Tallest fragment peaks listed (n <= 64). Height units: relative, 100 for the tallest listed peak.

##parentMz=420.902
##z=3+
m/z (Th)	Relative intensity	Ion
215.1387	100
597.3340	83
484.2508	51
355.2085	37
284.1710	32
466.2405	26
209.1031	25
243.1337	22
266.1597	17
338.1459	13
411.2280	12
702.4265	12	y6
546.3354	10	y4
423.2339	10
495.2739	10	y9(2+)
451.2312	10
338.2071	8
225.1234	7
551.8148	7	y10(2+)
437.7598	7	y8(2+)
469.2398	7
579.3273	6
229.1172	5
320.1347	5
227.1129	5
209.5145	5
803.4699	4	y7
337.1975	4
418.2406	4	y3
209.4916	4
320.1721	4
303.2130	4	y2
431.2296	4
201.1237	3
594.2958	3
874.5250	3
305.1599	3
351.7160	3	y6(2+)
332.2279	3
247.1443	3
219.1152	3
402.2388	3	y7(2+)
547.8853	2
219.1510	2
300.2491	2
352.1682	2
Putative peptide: GTLDATGVKDRK
Reliability: 90%
Close rivals: -
PTMs: none | Chemical formula: C52H93N17O19 | Theoretical neutral mass: 1259.6834 Da | Share of listed intensity explained: 11% | Backbone bonds with an ion: 8 of 11 | Protein match: Small ribosomal subunit protein uS12 (rpsL, B1XI66) | Location: 100-111 | Measured neutral mass: 1259.684 Da | Residues whose order the peaks leave open: G1-T2, G7-V8, R11-K12

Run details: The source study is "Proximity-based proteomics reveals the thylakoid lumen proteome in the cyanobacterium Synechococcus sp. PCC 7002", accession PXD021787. Species in the dataset: Synechococcus sp. and Picosynechococcus sp. PCC 7002. APEX2 proximity labelling was used to map the thylakoid lumen proteome of the cyanobacterium Synechococcus sp. PCC 7002. Biotinylated proteins from cells expressing lumen-targeted PsbU-APEX2 were compared with those from cells expressing cytoplasmic GFP-APEX2 (two independent samples each) by label-free proteomics. The protease used was trypsin. MS used: Q Exactive HF-X. Charge deconvolution was applied to those fragments whose charge was readable.